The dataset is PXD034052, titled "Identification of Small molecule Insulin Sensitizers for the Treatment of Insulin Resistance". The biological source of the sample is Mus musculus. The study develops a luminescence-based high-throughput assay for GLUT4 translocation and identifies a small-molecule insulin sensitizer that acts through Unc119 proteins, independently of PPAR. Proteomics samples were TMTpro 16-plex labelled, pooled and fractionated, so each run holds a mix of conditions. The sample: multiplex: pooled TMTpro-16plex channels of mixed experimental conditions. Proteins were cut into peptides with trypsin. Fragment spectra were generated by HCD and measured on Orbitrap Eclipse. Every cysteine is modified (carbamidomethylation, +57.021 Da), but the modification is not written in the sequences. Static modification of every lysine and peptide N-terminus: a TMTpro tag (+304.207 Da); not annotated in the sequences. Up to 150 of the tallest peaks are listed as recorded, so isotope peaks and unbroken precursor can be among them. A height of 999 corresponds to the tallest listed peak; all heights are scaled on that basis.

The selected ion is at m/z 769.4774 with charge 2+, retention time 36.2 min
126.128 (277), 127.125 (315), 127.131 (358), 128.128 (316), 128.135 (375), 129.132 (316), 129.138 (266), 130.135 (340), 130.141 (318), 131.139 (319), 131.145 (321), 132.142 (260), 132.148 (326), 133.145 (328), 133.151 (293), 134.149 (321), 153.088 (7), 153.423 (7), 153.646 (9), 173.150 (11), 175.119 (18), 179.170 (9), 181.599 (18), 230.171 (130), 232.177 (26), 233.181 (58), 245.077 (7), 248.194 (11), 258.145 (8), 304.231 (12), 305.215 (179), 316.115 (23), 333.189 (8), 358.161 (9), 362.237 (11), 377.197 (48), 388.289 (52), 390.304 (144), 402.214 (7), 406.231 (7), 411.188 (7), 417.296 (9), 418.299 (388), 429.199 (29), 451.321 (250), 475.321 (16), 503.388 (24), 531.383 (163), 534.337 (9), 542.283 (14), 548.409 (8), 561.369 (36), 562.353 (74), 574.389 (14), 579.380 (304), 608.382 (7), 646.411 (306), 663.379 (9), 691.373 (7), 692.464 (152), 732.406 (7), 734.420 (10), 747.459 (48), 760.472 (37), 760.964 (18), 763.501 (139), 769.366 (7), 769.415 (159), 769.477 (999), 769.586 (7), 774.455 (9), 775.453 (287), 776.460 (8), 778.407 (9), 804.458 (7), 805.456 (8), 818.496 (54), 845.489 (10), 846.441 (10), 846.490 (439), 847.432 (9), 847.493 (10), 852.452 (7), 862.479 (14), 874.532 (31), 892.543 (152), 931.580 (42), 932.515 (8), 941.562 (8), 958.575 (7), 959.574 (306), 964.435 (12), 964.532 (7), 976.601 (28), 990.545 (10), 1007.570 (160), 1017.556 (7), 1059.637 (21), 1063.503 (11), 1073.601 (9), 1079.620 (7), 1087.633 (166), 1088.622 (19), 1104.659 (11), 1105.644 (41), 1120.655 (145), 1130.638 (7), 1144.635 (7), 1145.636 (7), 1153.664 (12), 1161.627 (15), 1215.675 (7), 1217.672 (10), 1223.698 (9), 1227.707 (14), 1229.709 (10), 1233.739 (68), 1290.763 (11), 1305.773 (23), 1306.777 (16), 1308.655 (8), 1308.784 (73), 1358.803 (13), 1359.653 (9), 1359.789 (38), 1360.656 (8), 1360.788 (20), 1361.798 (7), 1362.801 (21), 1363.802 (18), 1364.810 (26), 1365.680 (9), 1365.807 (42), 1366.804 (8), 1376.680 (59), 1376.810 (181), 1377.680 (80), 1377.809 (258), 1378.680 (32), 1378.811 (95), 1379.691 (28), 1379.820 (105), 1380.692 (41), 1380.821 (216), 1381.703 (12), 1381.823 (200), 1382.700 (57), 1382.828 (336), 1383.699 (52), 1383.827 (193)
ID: LIDEAIQK (99%)
Mods: only the fixed ones
Molecular formula: C57[13C]14H122N12[15N]4O20
Bonds covered: 7 of 7
Organism: Mus musculus
Specificity: one end was not made by the enzyme
Ion assignments: 769.48 -> precursor 2+, 846.49 -> b5, 418.30 -> b1, 128.14 -> reporter ion, 127.13 -> reporter ion, 130.14 -> reporter ion, 133.15 -> reporter ion, 132.15 -> reporter ion, 131.15 -> reporter ion, 134.15 -> reporter ion, 131.14 -> reporter ion, 130.14 -> reporter ion, 128.13 -> reporter ion, 129.13 -> reporter ion, 127.13 -> reporter ion, 959.57 -> b6, 646.41 -> b3, 579.38 -> y2, 133.15 -> reporter ion, 775.45 -> b4, 126.13 -> reporter ion, 129.14 -> reporter ion, 132.14 -> reporter ion, 451.32 -> y1, 305.22 -> cleaved tag, 1087.63 -> b7, 531.38 -> b2, 1007.57 -> y6, 892.54 -> y5, 692.46 -> y3, 1120.66 -> y7, 390.30 -> a1, 763.50 -> y4, 562.35 -> y2-NH3, 818.50 -> a5, 747.46 -> a4, 931.58 -> a6, 760.47 -> precursor-H2O 2+, 561.37 -> y2-H2O, 874.53 -> y5-H2O, 429.20 -> internal IDEA, 503.39 -> a2, 316.12 -> internal DEA, 1059.64 -> a7, 760.96 -> precursor-NH3 2+, 847.49 -> b5 isotope, 990.55 -> y6-NH3, 358.16 -> internal IDE, 941.56 -> b6-H2O, 776.46 -> b4 isotope, 245.08 -> internal DE